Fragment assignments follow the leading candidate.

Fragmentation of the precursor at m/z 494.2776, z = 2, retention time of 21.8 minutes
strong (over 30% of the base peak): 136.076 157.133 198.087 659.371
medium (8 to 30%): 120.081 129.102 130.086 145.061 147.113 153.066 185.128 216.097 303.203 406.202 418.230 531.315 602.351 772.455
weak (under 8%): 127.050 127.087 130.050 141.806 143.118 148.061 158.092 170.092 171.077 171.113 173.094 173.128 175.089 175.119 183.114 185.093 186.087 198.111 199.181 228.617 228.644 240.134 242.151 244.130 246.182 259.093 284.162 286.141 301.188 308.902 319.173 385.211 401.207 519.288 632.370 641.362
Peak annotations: y1 +K at 147.113, y2 +V at 246.182, y3 +G at 303.203, y4 +N(+0.98) at 418.230, y5 +L at 531.315, y6 +A at 602.351, y7 +G at 659.371, y8 +L at 772.455, b2 +GS at 145.061, b3 +A at 216.097, y1-H2O at 129.102, y1-NH3 at 130.086, y4-NH3 at 401.207, b2-H2O at 127.050, b3-H2O at 198.087, LG-CO internal at 143.118, AL-CO internal at 157.133, LG internal at 171.113, AL internal at 185.128, ALG internal at 242.151, LN(+0.98)G internal at 286.141, LN(+0.98)GV internal at 385.211
Best hit: GSALGALN(+0.98)GVK, very high, 99%
Modifications: deamidation on N8 | Monoisotopic mass: 986.5397 Da | Backbone bonds with an ion: 9 of 10 | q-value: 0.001 | Residues the ladder does not order: G1-S2

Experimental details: The protein sample was treated with trypsin for digestion. MS instrument: Q Exactive HF | fragmentation: HCD.